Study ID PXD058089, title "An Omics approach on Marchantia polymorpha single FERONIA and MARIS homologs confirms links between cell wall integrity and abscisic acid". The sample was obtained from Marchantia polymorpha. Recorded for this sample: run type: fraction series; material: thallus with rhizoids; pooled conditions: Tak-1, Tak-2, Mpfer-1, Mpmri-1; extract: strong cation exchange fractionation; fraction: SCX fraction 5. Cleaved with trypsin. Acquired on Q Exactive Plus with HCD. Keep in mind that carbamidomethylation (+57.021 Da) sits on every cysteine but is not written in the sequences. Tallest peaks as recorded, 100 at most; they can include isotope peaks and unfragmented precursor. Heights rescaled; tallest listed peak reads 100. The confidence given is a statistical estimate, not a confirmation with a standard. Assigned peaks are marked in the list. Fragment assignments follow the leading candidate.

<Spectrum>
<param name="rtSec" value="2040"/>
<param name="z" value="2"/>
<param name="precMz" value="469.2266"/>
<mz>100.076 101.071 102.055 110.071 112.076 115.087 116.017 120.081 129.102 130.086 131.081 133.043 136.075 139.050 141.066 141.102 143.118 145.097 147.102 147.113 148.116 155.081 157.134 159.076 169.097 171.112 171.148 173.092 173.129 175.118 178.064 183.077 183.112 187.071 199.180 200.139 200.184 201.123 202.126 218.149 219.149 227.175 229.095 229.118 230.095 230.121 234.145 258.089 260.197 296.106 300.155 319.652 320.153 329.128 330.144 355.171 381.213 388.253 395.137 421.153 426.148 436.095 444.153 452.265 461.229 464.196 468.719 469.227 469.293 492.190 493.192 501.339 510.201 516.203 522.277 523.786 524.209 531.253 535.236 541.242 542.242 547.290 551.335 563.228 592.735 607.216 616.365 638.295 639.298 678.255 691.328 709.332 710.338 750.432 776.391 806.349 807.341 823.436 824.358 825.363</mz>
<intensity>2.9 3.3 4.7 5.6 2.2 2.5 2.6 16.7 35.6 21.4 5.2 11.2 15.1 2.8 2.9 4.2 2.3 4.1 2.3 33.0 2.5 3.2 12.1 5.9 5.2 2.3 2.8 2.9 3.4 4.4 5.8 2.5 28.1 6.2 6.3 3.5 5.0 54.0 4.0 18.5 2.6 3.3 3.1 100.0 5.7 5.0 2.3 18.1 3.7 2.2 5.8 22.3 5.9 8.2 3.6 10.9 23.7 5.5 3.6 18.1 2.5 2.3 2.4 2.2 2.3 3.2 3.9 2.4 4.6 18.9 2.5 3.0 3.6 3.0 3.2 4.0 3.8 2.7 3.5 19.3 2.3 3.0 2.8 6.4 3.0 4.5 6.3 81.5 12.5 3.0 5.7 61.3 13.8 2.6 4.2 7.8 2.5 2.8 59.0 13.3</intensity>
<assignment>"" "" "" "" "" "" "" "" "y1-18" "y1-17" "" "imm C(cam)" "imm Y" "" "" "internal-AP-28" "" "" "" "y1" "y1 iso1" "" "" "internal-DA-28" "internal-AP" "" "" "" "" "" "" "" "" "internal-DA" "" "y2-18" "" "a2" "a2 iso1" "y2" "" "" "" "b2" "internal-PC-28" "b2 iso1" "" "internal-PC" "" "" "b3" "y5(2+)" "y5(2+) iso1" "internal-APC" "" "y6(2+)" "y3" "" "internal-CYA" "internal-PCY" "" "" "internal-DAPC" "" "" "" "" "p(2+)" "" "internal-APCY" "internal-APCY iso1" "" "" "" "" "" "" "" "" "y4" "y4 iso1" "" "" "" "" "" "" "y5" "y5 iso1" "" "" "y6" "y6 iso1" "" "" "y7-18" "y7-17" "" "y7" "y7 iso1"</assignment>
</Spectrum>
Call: LDAPCYAK
Probability: 99%
Matched intensity: 74%
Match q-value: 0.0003
Source protein: Lipid-binding serum glycoprotein N-terminal domain-containing protein (AXG93_2374s1220, A0A176WK58)
Location: 59-66
Taxon: Marchantia polymorpha
Observed mass: 936.439 Da
Residues the ladder does not order: none